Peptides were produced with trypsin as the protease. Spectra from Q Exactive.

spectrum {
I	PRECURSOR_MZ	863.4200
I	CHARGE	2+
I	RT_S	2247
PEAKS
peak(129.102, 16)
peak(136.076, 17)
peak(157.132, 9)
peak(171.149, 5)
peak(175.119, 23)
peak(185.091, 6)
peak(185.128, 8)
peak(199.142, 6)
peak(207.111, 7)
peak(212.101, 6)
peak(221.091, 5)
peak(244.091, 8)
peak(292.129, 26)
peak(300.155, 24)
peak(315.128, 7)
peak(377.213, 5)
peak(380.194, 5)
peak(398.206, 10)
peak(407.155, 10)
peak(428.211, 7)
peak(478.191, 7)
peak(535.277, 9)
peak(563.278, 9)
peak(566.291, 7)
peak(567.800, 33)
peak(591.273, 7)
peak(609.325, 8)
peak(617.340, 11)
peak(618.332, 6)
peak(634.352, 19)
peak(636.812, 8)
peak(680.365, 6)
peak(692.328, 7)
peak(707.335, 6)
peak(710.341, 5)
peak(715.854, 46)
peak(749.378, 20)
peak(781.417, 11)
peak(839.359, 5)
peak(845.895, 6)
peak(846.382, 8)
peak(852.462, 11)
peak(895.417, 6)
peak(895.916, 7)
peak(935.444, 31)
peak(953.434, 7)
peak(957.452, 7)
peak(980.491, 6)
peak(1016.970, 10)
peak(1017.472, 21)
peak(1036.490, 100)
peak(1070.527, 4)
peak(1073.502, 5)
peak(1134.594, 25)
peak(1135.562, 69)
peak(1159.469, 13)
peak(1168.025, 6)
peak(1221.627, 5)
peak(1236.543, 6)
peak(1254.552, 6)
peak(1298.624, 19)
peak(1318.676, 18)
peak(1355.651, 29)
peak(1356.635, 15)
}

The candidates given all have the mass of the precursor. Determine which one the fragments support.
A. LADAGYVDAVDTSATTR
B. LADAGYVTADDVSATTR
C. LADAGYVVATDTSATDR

Final answer: B, LADAGYVTADDVSATTR. Match counts for b and y ions: 11 for A, 14 for B and 9 for C.

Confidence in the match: 99%
Fragment assignments: Imm-Y at 136.076 | a2 at 157.132 | y1 at 175.119 | b2 at 185.128 | GY internal at 221.091 | DAG internal at 244.091 | AGY internal at 292.129 | b3 at 300.155 | ADAG internal at 315.128 | y3 at 377.213 | DAGY internal at 407.155 | b5 at 428.211 | y5 at 535.277 | a6 at 563.278 | b6 at 591.273 | y6 at 634.352 | y7 at 749.378 | y8-18 at 846.382 | y9 at 935.444 | y10 at 1036.490 | y11 at 1135.562 | y12 at 1298.624 | y13 at 1355.651